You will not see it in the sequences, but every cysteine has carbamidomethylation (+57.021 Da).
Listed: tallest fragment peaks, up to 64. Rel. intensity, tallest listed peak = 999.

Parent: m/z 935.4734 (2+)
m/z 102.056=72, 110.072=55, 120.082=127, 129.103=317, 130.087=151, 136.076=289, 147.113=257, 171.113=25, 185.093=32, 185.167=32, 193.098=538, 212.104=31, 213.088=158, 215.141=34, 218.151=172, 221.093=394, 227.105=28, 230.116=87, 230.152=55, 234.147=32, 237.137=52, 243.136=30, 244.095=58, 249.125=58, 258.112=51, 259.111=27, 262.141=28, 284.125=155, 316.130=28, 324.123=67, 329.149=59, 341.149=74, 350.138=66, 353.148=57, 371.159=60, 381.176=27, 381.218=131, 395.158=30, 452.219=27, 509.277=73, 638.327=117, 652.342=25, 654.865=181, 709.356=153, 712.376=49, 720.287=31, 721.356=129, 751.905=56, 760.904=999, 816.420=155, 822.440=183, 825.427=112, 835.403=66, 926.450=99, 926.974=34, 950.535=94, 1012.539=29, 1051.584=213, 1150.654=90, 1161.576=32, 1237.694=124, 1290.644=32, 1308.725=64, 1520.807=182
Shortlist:
  GYEPDASVTKLAEQYAK | 99%
Formula: C83H128N20O29 | Calculated monoisotopic mass: 1868.9156 Da | Cleavages seen: 14 of 16 | Protein: Ornithine transcarbamylase, mitochondrial (OTC, P00480) | Taxon: Homo sapiens | Neutral mass: 1868.932 Da | Order not shown by the fragments: G1-Y2, A12-E13
Interpreted peaks: y1 (147.113), y2 (218.151), y3 (381.218), y4 (509.277), y6 (709.356), y7 (822.440), y8 (950.535), y9 (1051.584), y10 (1150.654), y11 (1237.694), y12 (1308.725), y12(2+) (654.865), y13(2+) (712.376), y14 (1520.807), y14(2+) (760.904), y15(2+) (825.427), b2 (221.093), b3 (350.138), b7 (720.287), b11 (1161.576), y1-18 (129.103), y1-17 (130.087), y14-18(2+) (751.905), y15-18(2+) (816.420), a2 (193.098), int PD-28 (185.093), int PD (213.088), int EP (227.105), int EQ-28 (230.116), int TK (230.152), int EQ (258.112), int PDA (284.125), int AEQ (329.149), int PDAS (371.159), immonium E (102.056), immonium Y (136.076)

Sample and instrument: In terms of species, the sample is from Homo sapiens. Sample conditions: method: Q Exactive, LC-MS/MS. enzyme=trypsin. Ions fragmented via HCD.